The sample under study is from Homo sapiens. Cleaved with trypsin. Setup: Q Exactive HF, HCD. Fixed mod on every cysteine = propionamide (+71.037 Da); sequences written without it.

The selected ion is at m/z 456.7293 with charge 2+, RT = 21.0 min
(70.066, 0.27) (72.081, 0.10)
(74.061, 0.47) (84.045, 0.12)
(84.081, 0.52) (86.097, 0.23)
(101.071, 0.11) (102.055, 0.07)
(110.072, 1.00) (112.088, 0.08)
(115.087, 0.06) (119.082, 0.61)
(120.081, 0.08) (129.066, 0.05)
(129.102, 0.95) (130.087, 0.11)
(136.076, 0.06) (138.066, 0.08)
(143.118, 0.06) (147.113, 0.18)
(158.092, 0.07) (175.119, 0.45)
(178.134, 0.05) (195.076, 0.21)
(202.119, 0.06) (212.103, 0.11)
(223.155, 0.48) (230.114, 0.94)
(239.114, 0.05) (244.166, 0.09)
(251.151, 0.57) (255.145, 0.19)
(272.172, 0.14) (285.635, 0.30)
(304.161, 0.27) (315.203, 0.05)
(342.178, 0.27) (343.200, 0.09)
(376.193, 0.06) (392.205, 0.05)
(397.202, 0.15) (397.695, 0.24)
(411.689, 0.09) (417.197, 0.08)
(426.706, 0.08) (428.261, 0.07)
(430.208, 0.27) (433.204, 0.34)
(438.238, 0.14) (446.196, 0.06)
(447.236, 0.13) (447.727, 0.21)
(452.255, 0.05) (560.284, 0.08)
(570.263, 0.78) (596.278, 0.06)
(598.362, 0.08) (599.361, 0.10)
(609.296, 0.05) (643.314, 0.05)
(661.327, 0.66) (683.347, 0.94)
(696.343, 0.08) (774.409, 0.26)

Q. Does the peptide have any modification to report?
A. No, nothing to report.

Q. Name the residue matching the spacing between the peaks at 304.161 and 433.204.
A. gap=129.043; residue=glutamate (E); residue mass=129.043

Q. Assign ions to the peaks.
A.
110.072  imm H
230.114  b2
683.347  y5
570.263  y4
251.151  int. LH
223.155  int. LH-CO
74.061  a1
175.119  y1
433.204  y3
285.635  y4 2+
342.178  y5 2+
304.161  y2
397.695  y6-NH3 2+
86.097  imm L/I
447.727  prec-H2O 2+
397.202  y6-H2O 2+
84.045  imm E-H2O
101.071  imm Q
212.103  b2-H2O
343.200  b3
112.088  imm R-NH3
102.055  imm E
158.092  y1-NH3
202.119  a2
609.296  b5
315.203  a3

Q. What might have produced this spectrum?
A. TQLHEER
Estimated probability: 99%

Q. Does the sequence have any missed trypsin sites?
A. No missed cleavages.

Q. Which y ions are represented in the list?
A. y1, y2, y3, y4 and y5.

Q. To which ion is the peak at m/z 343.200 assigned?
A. The peak at m/z 343.200 comes from b3, that is, the first 3 residues (TQL), charge 1+.